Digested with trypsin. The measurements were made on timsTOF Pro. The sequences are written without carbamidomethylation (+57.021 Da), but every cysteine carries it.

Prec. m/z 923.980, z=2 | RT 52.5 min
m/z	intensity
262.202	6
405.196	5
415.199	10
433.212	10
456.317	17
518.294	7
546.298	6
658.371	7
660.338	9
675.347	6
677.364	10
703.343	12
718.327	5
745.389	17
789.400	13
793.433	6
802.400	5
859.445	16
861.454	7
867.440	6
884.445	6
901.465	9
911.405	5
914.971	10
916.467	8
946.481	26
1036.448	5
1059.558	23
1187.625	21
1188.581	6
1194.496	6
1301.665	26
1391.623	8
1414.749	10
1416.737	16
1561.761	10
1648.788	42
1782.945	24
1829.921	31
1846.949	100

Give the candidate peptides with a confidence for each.
- VVSM[Oxidation]INQLSNSSDPVLK: firm

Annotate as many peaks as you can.
456.32: y(4); 658.37: y(6); 859.45: y(8); 946.48: y(9); 1059.56: y(10); 1187.63: y(11); 1301.67: y(12); 1414.75: y(13); 1561.76: y(14); 433.21: b(4); 546.30: b(5); 660.34: b(6); 901.47: b(8); 1391.62: b(13); 415.20: b(4)-H2O; 884.45: b(8)-NH3; 914.97: precursor-H2O^2+; 1846.95: precursor

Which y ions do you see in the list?
y4, y6, y8, y9, y10, y11, y12, y13 and y14.